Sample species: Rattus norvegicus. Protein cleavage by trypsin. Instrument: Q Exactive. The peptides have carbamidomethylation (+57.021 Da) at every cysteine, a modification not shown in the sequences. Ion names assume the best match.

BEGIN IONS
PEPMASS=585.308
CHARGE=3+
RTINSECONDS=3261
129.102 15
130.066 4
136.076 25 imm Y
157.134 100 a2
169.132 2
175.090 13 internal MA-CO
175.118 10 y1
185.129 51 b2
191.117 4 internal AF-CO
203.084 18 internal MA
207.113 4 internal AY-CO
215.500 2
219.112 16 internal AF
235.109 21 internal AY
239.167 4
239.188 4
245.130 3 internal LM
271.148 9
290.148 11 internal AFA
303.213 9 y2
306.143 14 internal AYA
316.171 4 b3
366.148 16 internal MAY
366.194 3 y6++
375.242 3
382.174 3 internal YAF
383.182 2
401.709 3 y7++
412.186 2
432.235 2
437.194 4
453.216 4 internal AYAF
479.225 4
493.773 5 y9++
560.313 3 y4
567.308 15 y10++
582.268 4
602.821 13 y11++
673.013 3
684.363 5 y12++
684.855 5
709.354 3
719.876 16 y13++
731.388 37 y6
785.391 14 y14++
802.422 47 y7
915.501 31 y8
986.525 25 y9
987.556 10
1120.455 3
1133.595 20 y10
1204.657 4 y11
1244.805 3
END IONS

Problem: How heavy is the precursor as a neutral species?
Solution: Neutral mass: 1752.902 Da; formula: (m/z − 1.00728) × 3.

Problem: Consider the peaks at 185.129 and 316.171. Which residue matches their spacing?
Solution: It works out to 131.042, which fits methionine (M) (residue mass 131.040).

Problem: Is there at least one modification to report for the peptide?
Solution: No, none to report.

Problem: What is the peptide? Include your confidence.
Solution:
1) ALMAYAFALAGNQEKR (confidence 99%)

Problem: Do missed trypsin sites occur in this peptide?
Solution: 1 in total, after K15.

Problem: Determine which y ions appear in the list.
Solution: y1, y2, y4, y6, y7, y8, y9, y10, y11, y12, y13 and y14.

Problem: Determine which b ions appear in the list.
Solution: b2 and b3.